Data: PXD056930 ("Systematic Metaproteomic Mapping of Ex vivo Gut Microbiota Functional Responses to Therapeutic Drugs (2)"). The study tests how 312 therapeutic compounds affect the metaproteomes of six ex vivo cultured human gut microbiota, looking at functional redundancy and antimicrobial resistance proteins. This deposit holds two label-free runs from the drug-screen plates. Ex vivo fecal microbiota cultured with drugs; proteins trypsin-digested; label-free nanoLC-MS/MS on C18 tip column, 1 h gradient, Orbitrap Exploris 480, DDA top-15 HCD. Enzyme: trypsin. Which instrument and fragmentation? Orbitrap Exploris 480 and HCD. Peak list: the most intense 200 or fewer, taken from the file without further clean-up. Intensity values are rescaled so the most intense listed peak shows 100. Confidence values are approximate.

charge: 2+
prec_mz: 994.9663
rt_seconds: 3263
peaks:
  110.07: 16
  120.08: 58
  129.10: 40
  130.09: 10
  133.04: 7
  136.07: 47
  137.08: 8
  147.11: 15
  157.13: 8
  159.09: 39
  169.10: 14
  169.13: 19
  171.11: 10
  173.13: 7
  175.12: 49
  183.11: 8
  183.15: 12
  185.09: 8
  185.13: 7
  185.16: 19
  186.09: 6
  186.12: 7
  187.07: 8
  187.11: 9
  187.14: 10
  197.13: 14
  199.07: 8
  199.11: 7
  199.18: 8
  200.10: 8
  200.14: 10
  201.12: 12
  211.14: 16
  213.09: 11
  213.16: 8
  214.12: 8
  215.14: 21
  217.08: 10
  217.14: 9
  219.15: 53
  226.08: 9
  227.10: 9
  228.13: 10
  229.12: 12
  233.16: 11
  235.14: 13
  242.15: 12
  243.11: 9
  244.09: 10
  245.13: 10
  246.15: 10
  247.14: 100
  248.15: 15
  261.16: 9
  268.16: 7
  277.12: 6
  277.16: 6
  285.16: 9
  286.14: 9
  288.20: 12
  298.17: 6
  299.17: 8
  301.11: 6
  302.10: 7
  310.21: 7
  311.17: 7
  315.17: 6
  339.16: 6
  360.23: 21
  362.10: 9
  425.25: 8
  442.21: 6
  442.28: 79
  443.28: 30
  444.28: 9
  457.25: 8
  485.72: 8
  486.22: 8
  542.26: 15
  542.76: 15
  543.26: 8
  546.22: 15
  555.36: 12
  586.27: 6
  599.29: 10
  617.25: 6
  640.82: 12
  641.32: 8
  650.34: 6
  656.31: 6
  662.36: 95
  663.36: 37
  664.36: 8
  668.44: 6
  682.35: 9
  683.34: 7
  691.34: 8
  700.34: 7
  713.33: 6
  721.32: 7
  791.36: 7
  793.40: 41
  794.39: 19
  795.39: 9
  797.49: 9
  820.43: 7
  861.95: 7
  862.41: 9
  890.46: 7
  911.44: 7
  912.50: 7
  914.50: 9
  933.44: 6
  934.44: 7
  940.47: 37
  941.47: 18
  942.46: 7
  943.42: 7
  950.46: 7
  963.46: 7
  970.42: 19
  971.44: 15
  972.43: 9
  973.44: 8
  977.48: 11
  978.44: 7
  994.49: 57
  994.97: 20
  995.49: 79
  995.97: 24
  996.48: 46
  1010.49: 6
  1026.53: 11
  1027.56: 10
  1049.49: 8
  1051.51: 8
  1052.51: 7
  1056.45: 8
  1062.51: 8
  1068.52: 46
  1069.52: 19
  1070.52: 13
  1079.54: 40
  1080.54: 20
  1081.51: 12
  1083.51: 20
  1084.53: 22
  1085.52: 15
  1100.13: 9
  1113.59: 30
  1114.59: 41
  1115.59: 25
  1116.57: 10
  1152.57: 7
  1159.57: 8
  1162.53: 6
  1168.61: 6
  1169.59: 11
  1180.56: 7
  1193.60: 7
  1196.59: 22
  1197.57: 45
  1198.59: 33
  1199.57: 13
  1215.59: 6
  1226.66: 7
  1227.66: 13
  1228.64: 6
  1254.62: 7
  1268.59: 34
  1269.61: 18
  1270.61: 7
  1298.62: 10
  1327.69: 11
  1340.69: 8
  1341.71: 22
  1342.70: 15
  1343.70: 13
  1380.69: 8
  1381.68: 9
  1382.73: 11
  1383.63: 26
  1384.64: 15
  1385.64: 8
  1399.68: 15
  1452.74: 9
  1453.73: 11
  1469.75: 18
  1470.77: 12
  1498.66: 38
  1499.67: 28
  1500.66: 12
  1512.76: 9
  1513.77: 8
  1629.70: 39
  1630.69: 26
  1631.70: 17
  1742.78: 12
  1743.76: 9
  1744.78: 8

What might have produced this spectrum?
VFIMDDAEQFMPNYLR (confidence 99%)

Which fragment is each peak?
| m/z | ion |
|---|---|
| 175.12 | y1 |
| 288.20 | y2 |
| 662.36 | y5 |
| 793.40 | y6 |
| 940.47 | y7 |
| 1068.52 | y8 |
| 1197.57 | y9 |
| 599.29 | y9^2 |
| 1268.59 | y10 |
| 1383.63 | y11 |
| 1498.66 | y12 |
| 1629.70 | y13 |
| 1742.78 | y14 |
| 247.14 | b2 |
| 360.23 | b3 |
| 721.32 | b6 |
| 1051.51 | y8-NH3 |
| 219.15 | a2 |
| 994.97 | precursor^2 |
| 302.10 | int. DDA |
| 362.10 | int. MDD |
| 120.08 | Imm-F |
| 136.07 | Imm-Y |
| 137.08 | Imm-Y M+1 |
| 248.15 | b2 M+1 |
| 663.36 | y5 M+1 |
| 1052.51 | y8-NH3 M+1 |
| 1069.52 | y8 M+1 |
| 1070.52 | y8 M+2 |
| 1269.61 | y10 M+1 |
| 1270.61 | y10 M+2 |
| 1384.64 | y11 M+1 |
| 1385.64 | y11 M+2 |
| 1499.67 | y12 M+1 |
| 1500.66 | y12 M+2 |
| 1630.69 | y13 M+1 |
| 1631.70 | y13 M+2 |
Likely interfering peptide: AGNEANRQELLTTLQNLSNDELLPVAR, 3+, precursor 993.86. Ions: b3 243.11, y2 246.15, y4 442.28, y5 555.36, y6 668.44, b7 713.33, y7 797.49, b9 970.42, b10 1083.51, y10 1113.59, b11 1196.59